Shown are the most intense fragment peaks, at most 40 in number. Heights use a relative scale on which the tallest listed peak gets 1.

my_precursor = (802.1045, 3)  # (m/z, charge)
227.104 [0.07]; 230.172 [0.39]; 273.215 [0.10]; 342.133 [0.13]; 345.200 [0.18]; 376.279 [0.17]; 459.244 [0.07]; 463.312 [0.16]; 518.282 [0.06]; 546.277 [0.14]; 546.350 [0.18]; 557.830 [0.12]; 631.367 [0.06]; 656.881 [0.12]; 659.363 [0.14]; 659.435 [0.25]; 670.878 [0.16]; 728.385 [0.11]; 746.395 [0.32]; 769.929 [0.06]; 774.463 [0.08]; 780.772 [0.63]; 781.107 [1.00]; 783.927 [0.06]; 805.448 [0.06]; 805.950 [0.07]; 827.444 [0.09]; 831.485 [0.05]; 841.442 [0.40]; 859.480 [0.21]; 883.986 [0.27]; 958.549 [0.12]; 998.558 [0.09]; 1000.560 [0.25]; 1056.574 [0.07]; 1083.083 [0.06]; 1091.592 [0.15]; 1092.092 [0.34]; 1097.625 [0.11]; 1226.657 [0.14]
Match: [+229.1629]-DNSLSIVRPEPEDIM[+15.9949]SK[+229.1629]
Reliability: confident
PTMs: a TMT 6/10/11-plex tag on the N-terminus, oxidation on M15 and a TMT 6/10/11-plex tag on K17
Elemental formula: C97[13C]8H176N24[15N]2O35S
Theoretical neutral mass: 2403.2721 Da
Intensity explained: 79%
Bond coverage: 13 of 16
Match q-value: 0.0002
Organism: Desulfitobacterium hafniense
Precursor neutral mass: 2403.292 Da
Residues whose order the peaks leave open: P9-E10, P11-E12, I14-M15
Annotation: 376.28 (y1) | 463.31 (y2) | 345.20 (b1) | 459.24 (b2) | 546.28 (b3) | 659.36 (b4) | 746.40 (b5) | 859.48 (b6) | 958.55 (b7) | 557.83 (b8^2) | 670.88 (b10^2) | 783.93 (b12^2) | 841.44 (b13^2) | 546.35 (y3-CH4SO) | 659.44 (y4-CH4SO) | 774.46 (y5-CH4SO) | 1000.56 (y7-CH4SO) | 1226.66 (y9-CH4SO) | 728.39 (b5-H2O) | 1097.63 (b8-NH3) | 518.28 (a3) | 631.37 (a4) | 831.49 (a6) | 780.77 (precursor-CH4SO^3) | 342.13 (internal PED) | 230.17 (whole tag) | 781.11 (precursor-CH4SO^3 M+1)

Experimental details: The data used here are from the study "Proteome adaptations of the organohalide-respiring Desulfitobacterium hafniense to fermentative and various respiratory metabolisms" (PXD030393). This one is from Desulfitobacterium hafniense DCB-2. Sample conditions: strain: DCB-2; material: cells; extract: OFF-Gel peptide fraction; fraction: 01. Enzymatic digestion was performed using trypsin. Fragmentation: HCD; instrument: Orbitrap Fusion Lumos.